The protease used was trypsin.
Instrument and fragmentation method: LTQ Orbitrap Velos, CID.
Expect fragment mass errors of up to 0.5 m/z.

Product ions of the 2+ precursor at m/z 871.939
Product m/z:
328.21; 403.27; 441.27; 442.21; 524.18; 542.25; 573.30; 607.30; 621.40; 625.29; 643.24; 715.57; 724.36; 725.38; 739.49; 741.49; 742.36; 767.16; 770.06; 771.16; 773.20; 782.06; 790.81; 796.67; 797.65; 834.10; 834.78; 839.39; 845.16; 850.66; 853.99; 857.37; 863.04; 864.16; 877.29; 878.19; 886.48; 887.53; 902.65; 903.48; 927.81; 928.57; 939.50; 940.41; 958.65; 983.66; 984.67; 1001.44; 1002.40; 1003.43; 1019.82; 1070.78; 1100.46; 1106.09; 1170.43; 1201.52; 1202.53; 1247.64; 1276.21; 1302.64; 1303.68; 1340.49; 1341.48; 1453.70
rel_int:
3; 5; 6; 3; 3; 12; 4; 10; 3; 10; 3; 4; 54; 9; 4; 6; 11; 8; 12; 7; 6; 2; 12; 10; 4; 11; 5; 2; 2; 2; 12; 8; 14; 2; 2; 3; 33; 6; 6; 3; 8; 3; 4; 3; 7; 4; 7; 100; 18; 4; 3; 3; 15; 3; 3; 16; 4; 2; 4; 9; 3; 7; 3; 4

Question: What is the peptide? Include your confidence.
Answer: C(nem)VLTTVDPDTGIIDR (high)

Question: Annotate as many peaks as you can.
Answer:
- y3, 403.27
- y5, 573.30
- y8, 886.48
- y9, 1001.44
- y10, 1100.46
- y11, 1201.52
- y12, 1302.64
- b2, 328.21
- b3, 441.27
- b4, 542.25
- b5, 643.24
- b6, 742.36
- b7, 857.37
- b10, 1170.43
- b12, 1340.49
- b13, 1453.70
- b4-H2O, 524.18
- b5-H2O, 625.29
- b6-H2O, 724.36
- b7-H2O, 839.39
- p-H2O++, 863.04
- b6-H2O isotope, 725.38
- y8 isotope, 887.53
- y9 isotope, 1002.40
- y11 isotope, 1202.53
- y12 isotope, 1303.68
- b12 isotope, 1341.48

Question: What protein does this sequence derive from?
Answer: Mitochondrial amidoxime reducing component 2 (Mtarc2, Q922Q1), residues 274 to 288.

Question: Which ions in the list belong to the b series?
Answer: b2, b3, b4, b5, b6, b7, b10, b12 and b13.

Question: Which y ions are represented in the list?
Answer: y3, y5, y8, y9, y10, y11 and y12.

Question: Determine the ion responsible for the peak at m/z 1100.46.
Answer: m/z 1100.46 is identified as y10, representing the last 10 residues (VDPDTGIIDR), charge 1+.